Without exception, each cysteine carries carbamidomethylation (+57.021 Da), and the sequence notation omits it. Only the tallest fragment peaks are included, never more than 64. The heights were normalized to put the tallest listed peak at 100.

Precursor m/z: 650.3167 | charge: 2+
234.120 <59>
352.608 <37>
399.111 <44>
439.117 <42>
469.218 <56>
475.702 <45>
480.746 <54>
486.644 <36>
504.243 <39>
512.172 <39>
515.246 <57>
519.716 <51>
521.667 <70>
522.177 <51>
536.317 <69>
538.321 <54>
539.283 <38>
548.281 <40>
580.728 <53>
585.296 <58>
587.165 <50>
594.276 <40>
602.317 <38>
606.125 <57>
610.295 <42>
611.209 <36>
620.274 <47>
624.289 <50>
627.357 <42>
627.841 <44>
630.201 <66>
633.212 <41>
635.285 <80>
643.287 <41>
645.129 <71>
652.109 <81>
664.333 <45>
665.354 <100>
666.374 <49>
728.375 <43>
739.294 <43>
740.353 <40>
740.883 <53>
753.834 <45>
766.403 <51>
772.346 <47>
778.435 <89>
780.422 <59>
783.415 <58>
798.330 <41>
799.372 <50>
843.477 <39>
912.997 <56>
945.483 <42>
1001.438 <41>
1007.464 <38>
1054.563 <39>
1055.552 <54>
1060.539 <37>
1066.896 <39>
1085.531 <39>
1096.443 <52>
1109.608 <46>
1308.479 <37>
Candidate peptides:
#1 MNEFLENFKK (0.90)
Chemical formula: C59H90N14O17S
Error: -10.8 ppm
Explained intensity: 12%
Order not fixed by the main ion series: M1-N2, E3-F4, N7-K10
Peak assignments:
234.120 <59> = n/a
352.608 <37> = n/a
399.111 <44> = n/a
439.117 <42> = n/a
469.218 <56> = n/a
475.702 <45> = n/a
480.746 <54> = n/a
486.644 <36> = n/a
504.243 <39> = n/a
512.172 <39> = n/a
515.246 <57> = n/a
519.716 <51> = n/a
521.667 <70> = n/a
522.177 <51> = n/a
536.317 <69> = y4
538.321 <54> = n/a
539.283 <38> = n/a
548.281 <40> = n/a
580.728 <53> = n/a
585.296 <58> = n/a
587.165 <50> = n/a
594.276 <40> = n/a
602.317 <38> = n/a
606.125 <57> = n/a
610.295 <42> = n/a
611.209 <36> = n/a
620.274 <47> = n/a
624.289 <50> = n/a
627.357 <42> = n/a
627.841 <44> = n/a
630.201 <66> = n/a
633.212 <41> = n/a
635.285 <80> = b5
643.287 <41> = n/a
645.129 <71> = n/a
652.109 <81> = n/a
664.333 <45> = n/a
665.354 <100> = y5
666.374 <49> = n/a
728.375 <43> = n/a
739.294 <43> = n/a
740.353 <40> = n/a
740.883 <53> = n/a
753.834 <45> = n/a
766.403 <51> = n/a
772.346 <47> = n/a
778.435 <89> = y6
780.422 <59> = n/a
783.415 <58> = n/a
798.330 <41> = n/a
799.372 <50> = n/a
843.477 <39> = n/a
912.997 <56> = n/a
945.483 <42> = n/a
1001.438 <41> = n/a
1007.464 <38> = n/a
1054.563 <39> = y8
1055.552 <54> = n/a
1060.539 <37> = n/a
1066.896 <39> = n/a
1085.531 <39> = n/a
1096.443 <52> = n/a
1109.608 <46> = n/a
1308.479 <37> = n/a

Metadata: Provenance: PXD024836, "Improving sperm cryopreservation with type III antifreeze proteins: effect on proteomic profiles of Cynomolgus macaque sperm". Conditions of this sample: organism: Macaca fascicularis; material: sperm. Enzyme: trypsin. Which instrument? timsTOF Pro.